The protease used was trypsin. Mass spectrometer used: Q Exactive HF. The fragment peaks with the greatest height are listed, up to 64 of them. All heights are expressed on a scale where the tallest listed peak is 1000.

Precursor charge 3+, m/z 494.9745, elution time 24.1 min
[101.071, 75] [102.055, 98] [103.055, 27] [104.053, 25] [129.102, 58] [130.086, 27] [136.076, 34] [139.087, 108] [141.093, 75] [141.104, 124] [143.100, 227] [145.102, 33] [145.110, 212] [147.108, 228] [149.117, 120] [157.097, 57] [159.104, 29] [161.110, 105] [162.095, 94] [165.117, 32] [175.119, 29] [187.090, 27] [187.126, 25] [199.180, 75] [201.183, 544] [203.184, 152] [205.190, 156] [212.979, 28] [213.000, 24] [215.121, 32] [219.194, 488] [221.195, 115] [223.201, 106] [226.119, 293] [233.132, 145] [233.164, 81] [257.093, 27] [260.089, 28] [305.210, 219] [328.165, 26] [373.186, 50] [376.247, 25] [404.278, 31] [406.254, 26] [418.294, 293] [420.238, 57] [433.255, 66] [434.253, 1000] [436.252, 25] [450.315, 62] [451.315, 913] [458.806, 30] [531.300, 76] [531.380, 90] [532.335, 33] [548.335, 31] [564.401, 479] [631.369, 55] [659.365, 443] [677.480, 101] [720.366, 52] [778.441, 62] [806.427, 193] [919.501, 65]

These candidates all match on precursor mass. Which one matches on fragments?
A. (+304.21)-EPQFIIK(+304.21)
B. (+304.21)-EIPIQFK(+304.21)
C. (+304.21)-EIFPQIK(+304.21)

Answer: A

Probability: 99%
Peak identities: b1 (434.253), y1 (451.315), y2 (564.401), b3 (659.365), whole tag (305.210), b4 (806.427), y3 (677.480), imm. E (102.055), b2 (531.300), imm. Q (101.071), b5 (919.501), a3 (631.369), int(PQF) (373.186), a1 (406.254)